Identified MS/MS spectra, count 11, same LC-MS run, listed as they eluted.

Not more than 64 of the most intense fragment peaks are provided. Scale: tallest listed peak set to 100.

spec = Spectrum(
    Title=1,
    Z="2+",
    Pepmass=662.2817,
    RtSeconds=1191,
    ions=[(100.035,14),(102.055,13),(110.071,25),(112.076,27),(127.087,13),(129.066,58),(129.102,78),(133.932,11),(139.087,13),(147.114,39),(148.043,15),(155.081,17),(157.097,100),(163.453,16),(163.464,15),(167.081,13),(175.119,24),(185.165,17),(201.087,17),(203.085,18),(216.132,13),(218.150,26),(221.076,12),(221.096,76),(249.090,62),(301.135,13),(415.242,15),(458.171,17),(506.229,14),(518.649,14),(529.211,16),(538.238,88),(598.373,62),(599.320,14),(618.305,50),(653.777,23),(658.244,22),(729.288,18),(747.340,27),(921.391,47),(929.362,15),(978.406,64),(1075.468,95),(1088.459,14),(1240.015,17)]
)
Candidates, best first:
- M[+15.9949]TPGC[+71.0371]EAEAEAK, 90%
Peak labels:
y1	147.114
y2	218.150
y6	618.305
y7	747.340
y8	921.391
y9	978.406
y10	1075.468
y10 2+	538.238
b2	249.090
y1-H2O	129.102
a2	221.096
precursor-NH3 2+	653.777
internal PG-CO	127.087
internal PG	155.081
internal EA	201.087
internal PGC[+71.0371]E	458.171
internal PGC[+71.0371]EAE	658.244
imm(E)	102.055

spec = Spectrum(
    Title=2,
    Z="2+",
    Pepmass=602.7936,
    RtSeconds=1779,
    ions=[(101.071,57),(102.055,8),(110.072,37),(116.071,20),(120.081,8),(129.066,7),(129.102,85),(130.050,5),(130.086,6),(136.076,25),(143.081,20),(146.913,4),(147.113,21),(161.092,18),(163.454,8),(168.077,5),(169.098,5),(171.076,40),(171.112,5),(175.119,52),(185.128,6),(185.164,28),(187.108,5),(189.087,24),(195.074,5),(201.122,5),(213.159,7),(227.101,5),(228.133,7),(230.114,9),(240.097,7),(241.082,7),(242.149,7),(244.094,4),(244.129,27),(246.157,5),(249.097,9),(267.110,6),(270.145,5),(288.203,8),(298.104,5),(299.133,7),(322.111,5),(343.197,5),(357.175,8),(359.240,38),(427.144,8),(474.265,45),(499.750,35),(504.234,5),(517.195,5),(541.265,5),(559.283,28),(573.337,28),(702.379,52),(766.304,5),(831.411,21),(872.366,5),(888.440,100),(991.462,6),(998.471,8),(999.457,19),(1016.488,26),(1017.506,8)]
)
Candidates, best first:
- STQGEEVDLAR, 99%
Elemental formula: C48H81N15O21
Theoretical neutral mass: 1203.5731 Da
Error: -0.4 ppm
Bond coverage: 10 of 10
Species: Sus scrofa
Peak labels:
y1	175.119
y2	246.157
y3	359.240
y4	474.265
y5	573.337
y6	702.379
y7	831.411
y8	888.440
y9	1016.488
y10 2+	559.283
b2	189.087
y9-H2O	998.471
y9-NH3	999.457
y9-H2O 2+	499.750
b2-H2O	171.076
b3-H2O	299.133
a2	161.092
internal LA	185.128
internal TQ	230.114
imm(Q)	101.071
imm(E)	102.055

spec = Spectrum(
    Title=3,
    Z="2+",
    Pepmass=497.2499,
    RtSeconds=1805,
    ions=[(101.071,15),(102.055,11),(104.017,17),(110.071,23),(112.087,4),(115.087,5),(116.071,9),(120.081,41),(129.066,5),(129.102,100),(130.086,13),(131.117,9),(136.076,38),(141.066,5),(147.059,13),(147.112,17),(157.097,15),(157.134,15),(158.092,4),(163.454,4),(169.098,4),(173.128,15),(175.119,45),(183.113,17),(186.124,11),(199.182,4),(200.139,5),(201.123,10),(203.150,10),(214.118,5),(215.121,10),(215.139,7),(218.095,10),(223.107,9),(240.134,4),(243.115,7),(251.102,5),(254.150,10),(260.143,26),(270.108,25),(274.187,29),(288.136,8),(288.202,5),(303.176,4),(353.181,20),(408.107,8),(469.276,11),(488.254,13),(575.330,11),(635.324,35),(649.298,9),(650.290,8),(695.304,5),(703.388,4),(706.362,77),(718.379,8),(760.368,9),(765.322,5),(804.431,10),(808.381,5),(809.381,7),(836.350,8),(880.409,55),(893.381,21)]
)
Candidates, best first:
- IC[+71.0371]AFNAQR, 90%
Species: Sus scrofa
Peak labels:
y1	175.119
y2	303.176
y4	488.254
y5	635.324
y6	706.362
y7	880.409
b2	288.136
y1-NH3	158.092
a2	260.143
imm(Q)	101.071
imm(R-NH3)	112.087
imm(F)	120.081

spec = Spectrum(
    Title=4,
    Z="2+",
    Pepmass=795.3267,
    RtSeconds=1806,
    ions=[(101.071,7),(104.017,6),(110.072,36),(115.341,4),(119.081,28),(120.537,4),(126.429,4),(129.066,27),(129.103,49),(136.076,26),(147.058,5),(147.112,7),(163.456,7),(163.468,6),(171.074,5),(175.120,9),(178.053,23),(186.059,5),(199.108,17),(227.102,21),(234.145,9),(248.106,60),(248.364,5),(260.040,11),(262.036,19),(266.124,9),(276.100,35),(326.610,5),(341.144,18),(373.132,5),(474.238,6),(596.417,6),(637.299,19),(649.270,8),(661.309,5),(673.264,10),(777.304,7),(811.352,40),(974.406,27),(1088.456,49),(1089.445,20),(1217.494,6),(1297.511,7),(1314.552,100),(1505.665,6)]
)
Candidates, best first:
- TC[+71.0371]PENYC[+71.0371]YNQGR, 90%
Peak labels:
y1	175.120
y4	474.238
y5	637.299
y6	811.352
y7	974.406
y8	1088.456
y9	1217.494
y10	1314.552
b2	276.100
y10-NH3	1297.511
y10-NH3 2+	649.270
a2	248.106
internal PE-CO	199.108
internal PE	227.102
internal PEN	341.144
imm(Q)	101.071
imm(Y)	136.076

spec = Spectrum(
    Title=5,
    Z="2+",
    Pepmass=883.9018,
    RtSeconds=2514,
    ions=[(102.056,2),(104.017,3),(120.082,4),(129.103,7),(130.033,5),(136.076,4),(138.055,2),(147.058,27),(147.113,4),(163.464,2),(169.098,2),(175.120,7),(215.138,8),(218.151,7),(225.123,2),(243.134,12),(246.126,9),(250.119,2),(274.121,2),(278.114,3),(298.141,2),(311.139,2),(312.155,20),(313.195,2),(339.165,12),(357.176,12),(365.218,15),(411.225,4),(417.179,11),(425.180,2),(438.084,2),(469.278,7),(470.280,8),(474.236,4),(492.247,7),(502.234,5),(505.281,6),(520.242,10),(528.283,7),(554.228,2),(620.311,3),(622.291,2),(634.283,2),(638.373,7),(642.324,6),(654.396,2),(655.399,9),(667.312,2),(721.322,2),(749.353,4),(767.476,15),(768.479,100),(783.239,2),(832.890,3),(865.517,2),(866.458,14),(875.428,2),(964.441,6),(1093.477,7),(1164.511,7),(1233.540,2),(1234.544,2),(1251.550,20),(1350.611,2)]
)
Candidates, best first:
- IEC[+71.0371]VSAENTEDC[+71.0371]IAK, 90%
Peak labels:
y1	147.113
y2	218.151
y4	505.281
y5	620.311
y6	749.353
y8	964.441
y9	1093.477
y10	1164.511
y11	1251.550
y12	1350.611
b2	243.134
b3	417.179
y1-H2O	129.103
y11-H2O	1233.540
y11-NH3	1234.544
y12-NH3 2+	667.312
b2-H2O	225.123
a2	215.138
imm(E)	102.056

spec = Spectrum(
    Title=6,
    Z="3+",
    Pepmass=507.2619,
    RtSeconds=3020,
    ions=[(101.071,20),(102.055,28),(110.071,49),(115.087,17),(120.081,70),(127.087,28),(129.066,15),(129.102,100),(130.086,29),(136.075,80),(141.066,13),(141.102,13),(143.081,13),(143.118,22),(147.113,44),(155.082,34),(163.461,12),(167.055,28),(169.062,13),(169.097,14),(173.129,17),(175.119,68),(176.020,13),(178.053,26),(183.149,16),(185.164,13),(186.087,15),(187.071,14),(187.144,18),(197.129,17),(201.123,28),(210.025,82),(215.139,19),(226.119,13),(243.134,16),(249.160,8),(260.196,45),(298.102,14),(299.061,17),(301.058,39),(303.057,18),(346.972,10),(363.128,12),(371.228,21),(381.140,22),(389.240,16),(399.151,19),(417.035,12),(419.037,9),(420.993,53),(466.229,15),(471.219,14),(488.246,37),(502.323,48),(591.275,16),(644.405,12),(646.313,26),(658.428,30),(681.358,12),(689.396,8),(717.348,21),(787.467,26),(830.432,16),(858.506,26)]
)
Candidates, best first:
- VEAQYVLASAPTDR, 90%
Elemental formula: C66H106N18O23
Theoretical neutral mass: 1518.7678 Da
Error: -2.6 ppm
Bond coverage: 6 of 13
Species: Sus scrofa
Peak labels:
y1	175.119
y4	488.246
y6	646.313
y7	717.348
y8	830.432
b5	591.275
y4-NH3	471.219
a2	201.123
imm(Q)	101.071
imm(E)	102.055
imm(Y)	136.075

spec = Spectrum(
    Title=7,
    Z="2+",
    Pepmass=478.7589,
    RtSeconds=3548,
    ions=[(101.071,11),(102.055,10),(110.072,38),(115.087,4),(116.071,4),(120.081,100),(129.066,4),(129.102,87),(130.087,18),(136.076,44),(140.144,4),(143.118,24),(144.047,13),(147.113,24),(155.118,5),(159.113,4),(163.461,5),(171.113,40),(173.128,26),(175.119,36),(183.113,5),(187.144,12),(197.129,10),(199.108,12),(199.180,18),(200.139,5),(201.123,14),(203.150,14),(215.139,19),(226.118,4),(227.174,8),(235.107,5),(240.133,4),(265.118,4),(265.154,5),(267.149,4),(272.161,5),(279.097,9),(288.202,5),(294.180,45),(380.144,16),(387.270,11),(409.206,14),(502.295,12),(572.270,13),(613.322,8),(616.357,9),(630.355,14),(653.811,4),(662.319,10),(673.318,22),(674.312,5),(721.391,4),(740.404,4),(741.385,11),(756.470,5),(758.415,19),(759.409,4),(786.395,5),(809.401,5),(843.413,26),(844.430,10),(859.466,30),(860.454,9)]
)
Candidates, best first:
- LGLTYDFK, 99%
Elemental formula: C46H69N9O13
Theoretical neutral mass: 955.5015 Da
Error: +1.8 ppm
Bond coverage: 7 of 7
Peak labels:
y1	147.113
y2	294.180
y3	409.206
y4	572.270
y5	673.318
y6	786.395
y7	843.413
b2	171.113
y1-H2O	129.102
y1-NH3	130.087
a2	143.118
internal GLT	272.161
internal TYD	380.144
imm(F)	120.081
imm(Y)	136.076

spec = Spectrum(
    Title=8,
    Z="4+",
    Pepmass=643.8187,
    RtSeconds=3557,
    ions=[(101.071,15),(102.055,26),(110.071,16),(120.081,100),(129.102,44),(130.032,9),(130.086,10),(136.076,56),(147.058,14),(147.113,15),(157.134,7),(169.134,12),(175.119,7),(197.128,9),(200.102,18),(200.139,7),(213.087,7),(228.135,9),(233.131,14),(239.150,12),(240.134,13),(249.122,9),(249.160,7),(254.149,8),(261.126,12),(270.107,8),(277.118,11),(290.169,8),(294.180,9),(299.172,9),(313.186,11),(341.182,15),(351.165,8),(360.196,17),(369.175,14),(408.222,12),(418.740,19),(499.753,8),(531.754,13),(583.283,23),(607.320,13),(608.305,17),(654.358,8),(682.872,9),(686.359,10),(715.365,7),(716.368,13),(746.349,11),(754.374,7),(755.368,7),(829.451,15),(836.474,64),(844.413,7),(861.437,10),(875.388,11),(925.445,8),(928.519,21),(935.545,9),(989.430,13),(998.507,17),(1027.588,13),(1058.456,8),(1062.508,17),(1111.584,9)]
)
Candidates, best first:
- QKPDGVFEENGPVIHQEM(+15.99)IGGFK, 90%
Elemental formula: C114H174N30O36S
Theoretical neutral mass: 2571.2428 Da
Error: +1.1 ppm
Bond coverage: 6 of 22
Peak labels:
y1	147.113
y2	294.180
y4	408.222
y8	925.445
y9	1062.508
y9 2+	531.754
y12 2+	686.359
y1-H2O	129.102
y1-NH3	130.086
y9-CH4SO	998.507
y9-CH4SO 2+	499.753
y10-CH4SO	1111.584
y12-CH4SO 2+	654.358
b2-H2O	239.150
b2-NH3	240.134
b2-H2O 2+	120.081
b6-H2O	607.320
b6-NH3	608.305
b7-H2O	754.374
b7-NH3	755.368
a1	101.071
internal IGG	228.135
internal GPV	254.149
internal PDG	270.107
internal KPD	341.182
internal PDGV	369.175
imm(E)	102.055
imm(H)	110.071

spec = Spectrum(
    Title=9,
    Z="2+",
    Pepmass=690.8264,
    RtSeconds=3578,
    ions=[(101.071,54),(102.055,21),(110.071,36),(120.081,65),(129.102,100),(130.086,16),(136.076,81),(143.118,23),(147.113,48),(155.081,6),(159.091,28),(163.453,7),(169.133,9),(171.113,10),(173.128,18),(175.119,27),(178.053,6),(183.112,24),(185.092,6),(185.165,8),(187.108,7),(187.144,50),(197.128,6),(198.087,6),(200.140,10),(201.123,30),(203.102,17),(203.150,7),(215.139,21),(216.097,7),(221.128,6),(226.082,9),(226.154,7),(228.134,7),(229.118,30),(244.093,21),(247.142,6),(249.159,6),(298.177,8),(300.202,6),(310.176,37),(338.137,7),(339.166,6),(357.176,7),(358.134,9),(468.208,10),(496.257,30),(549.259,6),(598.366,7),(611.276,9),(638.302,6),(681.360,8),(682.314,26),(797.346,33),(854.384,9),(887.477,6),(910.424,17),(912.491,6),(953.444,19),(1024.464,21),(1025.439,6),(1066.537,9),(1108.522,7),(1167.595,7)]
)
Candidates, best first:
- LDQNLDADWYK, 99%
Elemental formula: C62H89N15O21
Theoretical neutral mass: 1379.6357 Da
Error: +1.8 ppm
Bond coverage: 9 of 10
Peak labels:
y1	147.113
y2	310.176
y3	496.257
y4	611.276
y5	682.314
y6	797.346
y7	910.424
y8	1024.464
b2	229.118
b3	357.176
y1-H2O	129.102
y1-NH3	130.086
b3-H2O	339.166
a2	201.123
internal DQN	358.134
imm(Q)	101.071
imm(Y)	136.076
imm(W)	159.091

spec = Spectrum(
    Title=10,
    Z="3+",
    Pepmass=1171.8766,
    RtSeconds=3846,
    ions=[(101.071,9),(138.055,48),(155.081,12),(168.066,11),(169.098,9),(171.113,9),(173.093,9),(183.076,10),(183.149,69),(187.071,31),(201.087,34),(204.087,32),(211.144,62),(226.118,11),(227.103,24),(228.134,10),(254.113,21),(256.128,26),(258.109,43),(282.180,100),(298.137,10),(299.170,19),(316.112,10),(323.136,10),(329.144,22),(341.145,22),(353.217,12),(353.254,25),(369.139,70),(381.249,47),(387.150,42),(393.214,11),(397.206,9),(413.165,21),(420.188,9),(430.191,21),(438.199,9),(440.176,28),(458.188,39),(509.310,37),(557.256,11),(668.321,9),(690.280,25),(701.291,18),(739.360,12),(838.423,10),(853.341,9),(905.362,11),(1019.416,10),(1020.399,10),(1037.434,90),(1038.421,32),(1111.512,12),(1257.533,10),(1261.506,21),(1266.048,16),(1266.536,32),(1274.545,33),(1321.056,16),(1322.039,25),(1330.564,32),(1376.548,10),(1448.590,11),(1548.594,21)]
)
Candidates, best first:
- EAADAPIAVQPASATETTQLTADSHPSYHTDGFN, 90%
Elemental formula: C150H225N41O57
Theoretical neutral mass: 3512.5968 Da
Error: +3.2 ppm
Bond coverage: 12 of 33
Species: Sus scrofa
Peak labels:
y6	690.280
y7	853.341
y9	1037.434
y11	1261.506
y12	1376.548
y24 2+	1274.545
b2	201.087
b4	387.150
b5	458.188
b7	668.321
b8	739.360
b9	838.423
y9-H2O	1019.416
y9-NH3	1020.399
y24-NH3 2+	1266.048
b2-H2O	183.076
b3-H2O	254.113
b4-H2O	369.139
b5-H2O	440.176
a2	173.093
a5	430.191
internal PAS	256.128
internal AAD	258.109
internal API	282.180
internal AVQ	299.170
internal AADA	329.144
internal APIA	353.217
internal PIAV	381.249
internal DAPI	397.206
internal PASATE	557.256
imm(Q)	101.071

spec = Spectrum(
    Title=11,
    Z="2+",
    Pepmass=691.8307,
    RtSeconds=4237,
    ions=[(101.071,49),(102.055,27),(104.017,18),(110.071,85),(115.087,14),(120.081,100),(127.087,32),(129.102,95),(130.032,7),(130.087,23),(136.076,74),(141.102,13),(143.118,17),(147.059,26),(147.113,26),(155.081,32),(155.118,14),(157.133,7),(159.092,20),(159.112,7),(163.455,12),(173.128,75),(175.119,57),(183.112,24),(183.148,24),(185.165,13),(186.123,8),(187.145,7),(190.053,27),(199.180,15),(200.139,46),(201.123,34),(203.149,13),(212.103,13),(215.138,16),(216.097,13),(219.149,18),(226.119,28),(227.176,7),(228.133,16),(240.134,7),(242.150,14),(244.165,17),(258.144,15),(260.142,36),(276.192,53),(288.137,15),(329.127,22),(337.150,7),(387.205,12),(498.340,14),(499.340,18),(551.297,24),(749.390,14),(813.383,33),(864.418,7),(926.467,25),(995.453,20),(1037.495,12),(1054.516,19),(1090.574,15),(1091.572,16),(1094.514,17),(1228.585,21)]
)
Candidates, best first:
- GPC[+71.0371]QLFDFTGAR, 90%
Peak labels:
y1	175.119
y5	551.297
y7	813.383
y8	926.467
y9	1054.516
y10	1228.585
b2	155.081
b3	329.127
y4-NH3	387.205
y9-NH3	1037.495
a2	127.087
imm(Q)	101.071
imm(F)	120.081

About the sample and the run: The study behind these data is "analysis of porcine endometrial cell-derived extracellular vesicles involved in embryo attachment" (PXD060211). Organism: Sus scrofa domesticus. Proteolysis was carried out with trypsin. Instrument = Q Exactive.